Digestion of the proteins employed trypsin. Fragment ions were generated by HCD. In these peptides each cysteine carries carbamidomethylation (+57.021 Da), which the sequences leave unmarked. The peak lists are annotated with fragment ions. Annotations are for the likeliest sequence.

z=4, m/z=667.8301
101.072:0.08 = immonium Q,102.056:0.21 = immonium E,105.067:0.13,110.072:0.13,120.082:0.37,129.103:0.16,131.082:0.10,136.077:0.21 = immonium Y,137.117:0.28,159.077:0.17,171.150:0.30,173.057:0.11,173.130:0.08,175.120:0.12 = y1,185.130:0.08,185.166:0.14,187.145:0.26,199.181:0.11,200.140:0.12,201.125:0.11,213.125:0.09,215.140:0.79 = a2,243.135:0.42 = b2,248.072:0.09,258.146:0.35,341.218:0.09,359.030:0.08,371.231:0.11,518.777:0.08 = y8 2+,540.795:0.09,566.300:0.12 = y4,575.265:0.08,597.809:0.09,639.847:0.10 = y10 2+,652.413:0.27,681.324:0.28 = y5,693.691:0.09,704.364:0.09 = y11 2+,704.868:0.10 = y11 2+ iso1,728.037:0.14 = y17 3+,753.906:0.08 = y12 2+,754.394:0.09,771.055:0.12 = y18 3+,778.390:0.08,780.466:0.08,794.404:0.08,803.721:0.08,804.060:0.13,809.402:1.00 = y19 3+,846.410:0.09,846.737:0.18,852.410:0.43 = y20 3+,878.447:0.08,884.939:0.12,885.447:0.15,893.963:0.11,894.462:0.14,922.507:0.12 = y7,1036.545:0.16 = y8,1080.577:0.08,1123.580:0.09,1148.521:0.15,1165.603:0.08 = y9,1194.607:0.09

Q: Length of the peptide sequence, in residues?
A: Its length is 21 residues.

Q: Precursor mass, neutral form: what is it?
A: From (m/z − 1.00728) × 4 we get 2667.291 Da.

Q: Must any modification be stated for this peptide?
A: None.

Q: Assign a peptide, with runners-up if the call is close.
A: LEDENNRYQVELENLKDEYVR
How sure: 99%

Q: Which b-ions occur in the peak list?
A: b2.